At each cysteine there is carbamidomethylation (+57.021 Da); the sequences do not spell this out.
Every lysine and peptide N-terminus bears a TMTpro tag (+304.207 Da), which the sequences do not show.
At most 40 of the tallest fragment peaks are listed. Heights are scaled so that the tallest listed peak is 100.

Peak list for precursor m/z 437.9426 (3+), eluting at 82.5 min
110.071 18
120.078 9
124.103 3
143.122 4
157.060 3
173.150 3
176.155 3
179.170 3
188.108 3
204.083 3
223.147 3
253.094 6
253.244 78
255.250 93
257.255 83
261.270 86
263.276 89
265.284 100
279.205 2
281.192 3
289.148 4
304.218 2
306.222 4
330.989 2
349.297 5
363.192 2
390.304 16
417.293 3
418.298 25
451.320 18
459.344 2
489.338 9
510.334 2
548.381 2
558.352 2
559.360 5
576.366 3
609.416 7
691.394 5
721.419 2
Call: IASDGLK 90%
PTMs: only the fixed ones; Formula: C46[13C]14H104N10[15N]4O17; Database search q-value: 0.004; Observed mass: 1310.806 Da; Stretches of unproven order: G5-L6
Labelled peaks:
110.071 18 n/a
120.078 9 n/a
124.103 3 n/a
143.122 4 n/a
157.060 3 n/a
173.150 3 n/a
176.155 3 n/a
179.170 3 n/a
188.108 3 n/a
204.083 3 n/a
223.147 3 n/a
253.094 6 n/a
253.244 78 n/a
255.250 93 n/a
257.255 83 n/a
261.270 86 n/a
263.276 89 n/a
265.284 100 n/a
279.205 2 n/a
281.192 3 n/a
289.148 4 n/a
304.218 2 n/a
306.222 4 n/a
330.989 2 n/a
349.297 5 n/a
363.192 2 n/a
390.304 16 a1
417.293 3 n/a
418.298 25 b1
451.320 18 y1
459.344 2 n/a
489.338 9 b2
510.334 2 n/a
548.381 2 n/a
558.352 2 b3-18
559.360 5 n/a
576.366 3 b3
609.416 7 n/a
691.394 5 b4
721.419 2 n/a

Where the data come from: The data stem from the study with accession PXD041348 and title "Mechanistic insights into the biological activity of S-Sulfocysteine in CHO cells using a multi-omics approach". The material is from Cricetulus griseus. Recorded for this sample: run type: fraction series; strain: CHO-K1 GS; material: cells; extract: tryptic peptides, high pH reversed-phase fraction; fraction: fraction 3. Proteolysis was carried out with trypsin. MS instrument: timsTOF Pro.